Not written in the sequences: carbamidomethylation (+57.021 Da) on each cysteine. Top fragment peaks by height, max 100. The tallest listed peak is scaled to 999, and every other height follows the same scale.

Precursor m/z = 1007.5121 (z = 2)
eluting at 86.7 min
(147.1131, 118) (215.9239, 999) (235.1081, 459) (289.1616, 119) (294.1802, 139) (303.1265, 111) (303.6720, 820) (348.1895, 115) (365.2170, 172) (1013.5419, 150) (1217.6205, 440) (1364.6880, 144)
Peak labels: y1 +K = 147.1131; y2 +F = 294.1802; y3 +A = 365.2170; y10 = 1013.5419; y12 +GF = 1217.6205; y13 +F = 1364.6880; b2 +YA = 235.1081; b3 +I = 348.1895; internal SNT = 303.1265
Matches:
* YAISNTFGFGGHNAVLAFK	fairly high
Chemical formula: C95H136N24O25
Calculated mass: 2013.0108 Da
Share of listed intensity explained: 49%
Bond coverage: 8 of 18
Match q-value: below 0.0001
From protein: 3-oxoacyl-[acyl-carrier-protein] synthase 2 (fabF, A0AAX1K2D4)
Location: 388-406
Taxon: Streptococcus mutans
Stretches of unproven order: Y1-A2, S4-T6, G8-F9, G10-L16

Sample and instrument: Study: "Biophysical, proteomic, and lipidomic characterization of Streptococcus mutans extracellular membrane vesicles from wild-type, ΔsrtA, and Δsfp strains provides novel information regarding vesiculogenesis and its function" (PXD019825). Organism(s): Streptococcus mutans serotype C. Sample details: material: cytoplasmic membrane; medium: Terleckyj defined medium; genotype: wild type. Proteins were cut into peptides with trypsin. The instrument was Q Exactive HF.